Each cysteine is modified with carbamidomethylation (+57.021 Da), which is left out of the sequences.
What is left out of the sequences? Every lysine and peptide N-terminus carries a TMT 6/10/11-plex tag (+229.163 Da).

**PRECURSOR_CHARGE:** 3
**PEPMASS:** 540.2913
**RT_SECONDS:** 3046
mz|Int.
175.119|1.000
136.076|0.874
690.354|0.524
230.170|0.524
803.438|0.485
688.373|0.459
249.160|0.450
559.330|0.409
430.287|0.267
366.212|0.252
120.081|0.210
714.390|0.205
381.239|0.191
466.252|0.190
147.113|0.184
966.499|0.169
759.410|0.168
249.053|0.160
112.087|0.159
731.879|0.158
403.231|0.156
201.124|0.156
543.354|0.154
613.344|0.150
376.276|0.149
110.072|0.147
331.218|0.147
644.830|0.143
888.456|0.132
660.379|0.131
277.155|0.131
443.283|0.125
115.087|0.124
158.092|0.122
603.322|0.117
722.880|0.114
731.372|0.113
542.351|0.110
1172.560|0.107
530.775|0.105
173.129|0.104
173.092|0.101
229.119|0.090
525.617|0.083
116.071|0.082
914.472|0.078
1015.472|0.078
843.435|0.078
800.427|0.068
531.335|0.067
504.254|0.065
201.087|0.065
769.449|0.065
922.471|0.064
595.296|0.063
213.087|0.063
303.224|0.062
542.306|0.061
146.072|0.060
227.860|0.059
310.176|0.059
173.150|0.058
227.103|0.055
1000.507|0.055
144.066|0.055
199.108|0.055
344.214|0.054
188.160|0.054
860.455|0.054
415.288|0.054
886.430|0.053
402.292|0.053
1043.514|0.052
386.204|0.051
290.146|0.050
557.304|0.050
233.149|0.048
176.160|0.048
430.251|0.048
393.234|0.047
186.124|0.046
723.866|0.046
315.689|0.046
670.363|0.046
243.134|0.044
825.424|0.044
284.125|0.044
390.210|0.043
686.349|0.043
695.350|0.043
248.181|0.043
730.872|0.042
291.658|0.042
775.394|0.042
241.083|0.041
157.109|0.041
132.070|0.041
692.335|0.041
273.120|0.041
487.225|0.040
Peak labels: 112.087: imm R-NH3 | 157.109: y1-H2O | 158.092: y1-NH3 | 175.119: y1 | 230.170: cleaved tag | 273.120: y2-NH3 | 290.146: y2 | 303.224: a1 | 315.689: y5++ | 331.218: b1 | 366.212: y6++ | 386.204: y3-NH3 | 402.292: a2 | 403.231: y3 | 430.287: b2 | 466.252: y8++ | 530.775: y9++ | 531.335: a3 | 542.306: y4-NH3 | 559.330: b3 | 595.296: y10++ | 613.344: y5-NH3 | 644.830: y11++ | 660.379: a4 | 670.363: b4-H2O | 688.373: b4 | 714.390: y6-NH3 | 722.880: b11++ | 759.410: b5 | 843.435: y7-NH3 | 860.455: y7 | 888.456: b6 | 914.472: y8-NH3 | 1043.514: y9-NH3 | 1172.560: y10-NH3
Proposed peptides:
1. TVEEAETARLDR (confident)
Chemical formula: C64[13C]4H116N19[15N]O25
Precursor error: -0.3 ppm
Explained intensity: 44%
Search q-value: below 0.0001
Organism: Drosophila melanogaster
Observed mass: 1617.852 Da
Residues whose order the peaks leave open: A8-R9

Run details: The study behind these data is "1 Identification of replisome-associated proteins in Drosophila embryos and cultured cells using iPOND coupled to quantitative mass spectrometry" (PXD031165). The sample was taken from Drosophila melanogaster. Conditions of this sample: extract: iPOND streptavidin pull-down of EdU-labelled nascent chromatin; multiplexed conditions: EdU pulse and thymidine chase replicates. Enzyme used for proteolysis: trypsin. Fragmentation technique: HCD.